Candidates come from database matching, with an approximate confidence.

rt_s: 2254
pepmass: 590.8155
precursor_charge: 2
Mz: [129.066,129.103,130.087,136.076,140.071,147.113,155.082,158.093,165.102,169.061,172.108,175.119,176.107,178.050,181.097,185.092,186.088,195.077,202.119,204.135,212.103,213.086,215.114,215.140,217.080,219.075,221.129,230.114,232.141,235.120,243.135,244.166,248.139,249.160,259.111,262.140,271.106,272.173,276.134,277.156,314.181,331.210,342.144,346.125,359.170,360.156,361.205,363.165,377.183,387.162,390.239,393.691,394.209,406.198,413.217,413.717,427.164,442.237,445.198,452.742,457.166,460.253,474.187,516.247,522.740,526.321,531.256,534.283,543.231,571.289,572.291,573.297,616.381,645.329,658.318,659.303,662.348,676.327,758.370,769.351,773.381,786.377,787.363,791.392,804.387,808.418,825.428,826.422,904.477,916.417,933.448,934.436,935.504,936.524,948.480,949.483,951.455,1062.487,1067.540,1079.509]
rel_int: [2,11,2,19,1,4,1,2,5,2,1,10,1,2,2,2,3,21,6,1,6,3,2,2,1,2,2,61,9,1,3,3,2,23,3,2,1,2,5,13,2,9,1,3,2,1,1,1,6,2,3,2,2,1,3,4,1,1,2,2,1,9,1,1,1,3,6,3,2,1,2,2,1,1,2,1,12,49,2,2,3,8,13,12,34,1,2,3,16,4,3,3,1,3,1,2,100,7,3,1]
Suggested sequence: LYLEAGGSKDK
Reliability: 99%
Could also be: none
Modified residues: none
Calculated mass: 1179.6136 Da
Precursor mass error: +2.4 ppm
Backbone bonds with an ion: 7 of 10
Protein's organism: Bombyx mori
Observed mass: 1179.616 Da
Peak assignments: y1-H2O+ 129.103 | y1-NH3+ 130.087 | imm Y 136.076 | y1+ 147.113 | int. AGG 186.088 | a2+ 249.160 | y2+ 262.140 | b2+ 277.156 | b3+ 390.239 | int. YLE 406.198 | y9++ 452.742 | b9++ 460.253 | y6-H2O+ 573.297 | y7+ 662.348 | b8-H2O+ 773.381 | b8+ 791.392 | y9+ 904.477 | y10+ 1067.540
Likely also present: TQFQSEEVGR, 2+, precursor 590.78. Ions: y1+ 175.119 | b2+ 230.114 | y2+ 232.141 | y3+ 331.210 | b3+ 377.183 | y6+ 676.327 | y7+ 804.387 | y8+ 951.455 | y9+ 1079.509

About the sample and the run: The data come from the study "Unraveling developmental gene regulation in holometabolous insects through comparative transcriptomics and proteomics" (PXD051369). In terms of species, the sample is from Bombyx mori. Recorded for this sample: material: whole animal; time: pupa, day 3 post-pupation; stage: pupa. Proteins were proteolysed with trypsin. The measurements used Orbitrap Exploris 480 as the mass spectrometer and HCD for fragmentation.